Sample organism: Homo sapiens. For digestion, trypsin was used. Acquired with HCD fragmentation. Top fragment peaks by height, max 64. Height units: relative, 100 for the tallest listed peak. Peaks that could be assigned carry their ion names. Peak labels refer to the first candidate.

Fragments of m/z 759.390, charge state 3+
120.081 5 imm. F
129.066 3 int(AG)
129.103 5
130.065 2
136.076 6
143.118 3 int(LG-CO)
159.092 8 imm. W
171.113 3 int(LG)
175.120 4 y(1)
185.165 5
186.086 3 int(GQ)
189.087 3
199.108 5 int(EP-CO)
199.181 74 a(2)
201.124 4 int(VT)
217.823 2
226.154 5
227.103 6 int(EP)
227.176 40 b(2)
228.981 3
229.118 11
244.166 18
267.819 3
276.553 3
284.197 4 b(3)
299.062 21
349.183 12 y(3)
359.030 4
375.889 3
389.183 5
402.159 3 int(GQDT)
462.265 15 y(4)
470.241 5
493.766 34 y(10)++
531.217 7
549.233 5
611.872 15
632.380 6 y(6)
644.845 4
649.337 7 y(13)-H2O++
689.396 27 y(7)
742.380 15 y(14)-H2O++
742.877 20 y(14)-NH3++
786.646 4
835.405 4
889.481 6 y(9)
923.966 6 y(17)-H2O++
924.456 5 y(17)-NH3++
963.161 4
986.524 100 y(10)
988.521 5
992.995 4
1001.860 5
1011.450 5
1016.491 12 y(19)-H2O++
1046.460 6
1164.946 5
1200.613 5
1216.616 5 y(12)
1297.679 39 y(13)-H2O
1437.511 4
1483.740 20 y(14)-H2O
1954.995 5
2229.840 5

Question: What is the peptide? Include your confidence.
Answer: LLGQDTFWVTEPEAGGLLSSR
Match probability: 0.99

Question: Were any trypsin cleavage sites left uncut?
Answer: Zero.

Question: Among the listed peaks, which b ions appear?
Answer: b2 and b3.

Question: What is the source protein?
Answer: Rho guanine nucleotide exchange factor 25 (ARHGEF25, Q86VW2), residues 355 to 375.

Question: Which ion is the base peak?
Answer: The m/z 986.524 peak is y(10), meaning the last 10 residues (PEAGGLLSSR), charge 1+.